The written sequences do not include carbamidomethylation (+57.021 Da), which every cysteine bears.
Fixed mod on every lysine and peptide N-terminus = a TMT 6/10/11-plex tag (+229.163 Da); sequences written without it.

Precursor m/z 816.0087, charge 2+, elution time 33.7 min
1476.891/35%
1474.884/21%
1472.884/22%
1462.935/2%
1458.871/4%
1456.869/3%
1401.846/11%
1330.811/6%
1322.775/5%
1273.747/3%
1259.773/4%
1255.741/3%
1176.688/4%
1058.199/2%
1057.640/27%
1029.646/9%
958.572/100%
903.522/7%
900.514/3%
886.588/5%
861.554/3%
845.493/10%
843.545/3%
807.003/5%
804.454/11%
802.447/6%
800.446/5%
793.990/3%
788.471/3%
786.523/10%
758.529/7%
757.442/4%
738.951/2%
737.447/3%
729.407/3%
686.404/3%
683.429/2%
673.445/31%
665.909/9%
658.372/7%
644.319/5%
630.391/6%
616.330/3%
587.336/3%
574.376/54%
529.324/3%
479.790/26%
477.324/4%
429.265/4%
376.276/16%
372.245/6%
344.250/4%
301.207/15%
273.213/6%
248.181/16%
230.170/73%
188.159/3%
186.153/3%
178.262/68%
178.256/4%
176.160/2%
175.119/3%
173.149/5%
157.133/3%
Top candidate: AAGKGDVPTK, probability 0.99
Modifications: only the fixed ones | Formula: C64[13C]12H130N15[15N]3O20 | Theoretical neutral mass: 1630.0022 Da | Neutral mass: 1630.003 Da | Order taken from the database: none
Fragment matches:
376.276  y1
477.324  y2
574.376  y3
673.445  y4
788.471  y5
845.493  y6
1259.773  y8
630.391  y8++
1330.811  y9
665.909  y9++
301.207  b1
372.245  b2
429.265  b3
786.523  b4
843.545  b5
958.572  b6
479.790  b6++
1057.640  b7
529.324  b7++
1255.741  b9
273.213  a1
344.250  a2
758.529  a4
1029.646  a7
807.003  precursor-H2O++
587.336  internal GKGD
230.170  intact tag

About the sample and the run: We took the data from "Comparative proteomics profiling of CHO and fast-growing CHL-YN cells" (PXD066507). The sample derives from Cricetulus griseus. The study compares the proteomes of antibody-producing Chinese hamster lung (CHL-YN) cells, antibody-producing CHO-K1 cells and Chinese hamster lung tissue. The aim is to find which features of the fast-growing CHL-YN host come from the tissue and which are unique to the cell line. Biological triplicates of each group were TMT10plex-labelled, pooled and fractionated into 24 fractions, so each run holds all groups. The protein sample was treated with trypsin for digestion. Spectra were acquired by HCD fragmentation; the instrument was Orbitrap Fusion Lumos.